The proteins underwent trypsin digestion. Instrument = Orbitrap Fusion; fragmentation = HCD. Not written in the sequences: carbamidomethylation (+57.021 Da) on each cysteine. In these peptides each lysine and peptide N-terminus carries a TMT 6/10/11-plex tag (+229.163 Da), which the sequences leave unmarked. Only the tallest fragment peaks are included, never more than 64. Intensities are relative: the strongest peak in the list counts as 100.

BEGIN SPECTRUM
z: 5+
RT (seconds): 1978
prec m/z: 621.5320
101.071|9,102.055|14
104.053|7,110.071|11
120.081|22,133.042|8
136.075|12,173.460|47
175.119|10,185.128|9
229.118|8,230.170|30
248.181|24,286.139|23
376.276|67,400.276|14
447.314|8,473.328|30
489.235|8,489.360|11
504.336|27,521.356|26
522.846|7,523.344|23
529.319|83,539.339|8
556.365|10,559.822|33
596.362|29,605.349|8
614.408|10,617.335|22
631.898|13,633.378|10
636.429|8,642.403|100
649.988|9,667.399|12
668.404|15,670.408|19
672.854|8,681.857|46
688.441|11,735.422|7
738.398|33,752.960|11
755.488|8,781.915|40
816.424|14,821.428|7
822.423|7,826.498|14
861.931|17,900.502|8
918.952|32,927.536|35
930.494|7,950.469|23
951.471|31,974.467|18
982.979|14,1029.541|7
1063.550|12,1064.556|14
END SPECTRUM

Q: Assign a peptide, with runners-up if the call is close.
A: AVELLGDIVQNCSLEDSQIEKER
How sure: 99%

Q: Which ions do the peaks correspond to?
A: 101.07: imm(Q), 102.06: imm(E), 133.04: imm(C(cam)), 175.12: y1, 229.12: internal-VE, 230.17: tag ion, 286.14: internal-LGD, 400.28: b2, 529.32: b3, 559.82: y7²⁺, 614.41: a4, 617.34: y8²⁺, 642.40: b4, 672.85: y9-H2O²⁺, 681.86: y9²⁺, 738.40: y10²⁺, 755.49: b5, 781.92: y11²⁺, 861.93: y12²⁺, 918.95: y13²⁺, 927.54: b7, 974.47: y14-NH3²⁺, 982.98: y14²⁺

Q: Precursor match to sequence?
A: A theoretical m/z of 621.5327 puts the error at -1.2 ppm.

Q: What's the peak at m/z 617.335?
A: The peak at m/z 617.335 comes from y8²⁺, that is, the last 8 residues (DSQIEKER), charge 2+.